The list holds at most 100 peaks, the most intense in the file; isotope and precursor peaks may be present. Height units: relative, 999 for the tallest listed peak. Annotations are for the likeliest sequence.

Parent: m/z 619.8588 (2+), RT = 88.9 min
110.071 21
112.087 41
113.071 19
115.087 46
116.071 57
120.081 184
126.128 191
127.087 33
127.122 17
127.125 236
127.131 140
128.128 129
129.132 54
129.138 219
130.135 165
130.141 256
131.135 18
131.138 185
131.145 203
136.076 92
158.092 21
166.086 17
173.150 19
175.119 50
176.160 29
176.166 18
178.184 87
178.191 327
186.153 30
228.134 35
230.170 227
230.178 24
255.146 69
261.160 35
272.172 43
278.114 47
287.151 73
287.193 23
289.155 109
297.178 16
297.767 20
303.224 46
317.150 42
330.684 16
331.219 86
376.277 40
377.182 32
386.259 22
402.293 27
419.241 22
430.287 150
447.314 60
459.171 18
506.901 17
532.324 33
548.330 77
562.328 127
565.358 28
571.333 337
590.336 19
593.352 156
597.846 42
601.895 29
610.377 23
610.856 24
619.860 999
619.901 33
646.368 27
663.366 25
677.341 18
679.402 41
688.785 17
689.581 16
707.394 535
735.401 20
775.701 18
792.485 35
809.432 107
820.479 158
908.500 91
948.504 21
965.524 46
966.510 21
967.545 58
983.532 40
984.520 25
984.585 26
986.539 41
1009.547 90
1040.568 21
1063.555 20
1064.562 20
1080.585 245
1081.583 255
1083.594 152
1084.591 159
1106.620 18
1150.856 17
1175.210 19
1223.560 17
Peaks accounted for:
116.071,y1+ +P
272.172,y2+ +R
419.241,y3+ +F
532.324,y4+ +I
646.368,y5+ +N
809.432,y6+ +Y
908.500,y7+ +V
331.219,b1+ +[TMT6plex]-T
430.287,b2+ +V
593.352,b3+ +Y
707.394,b4+ +N
820.479,b5+ +I
967.545,b6+ +F
562.328,b7++ +R
255.146,y2-NH3+
1106.620,b7-NH3+
303.224,a1+
402.293,a2+
565.358,a3+
679.402,a4+
792.485,a5+
610.856,p-H2O++
619.860,p++
377.182,int. VYN
112.087,R-NH3 immonium
120.081,F immonium
136.076,Y immonium
230.170,intact tag
126.128,reporter
127.122,reporter
127.125,reporter
127.131,reporter
128.128,reporter
129.132,reporter
129.138,reporter
130.135,reporter
130.141,reporter
131.135,reporter
131.138,reporter
131.145,reporter
Peptide call: [TMT6plex]-TVYNIFRP, 0.99
Modified residues: a TMT 6/10/11-plex tag on the N-terminus
Chemical formula: C56[13C]4H92N13[15N]O14
Explained intensity: 62%
Backbone bonds with an ion: 7 of 7
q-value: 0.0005
Species: Homo sapiens
Stretches of unproven order: none

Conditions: Origin (species): Homo sapiens. Proteins were digested with trypsin. Data were collected with HCD fragmentation on Q Exactive.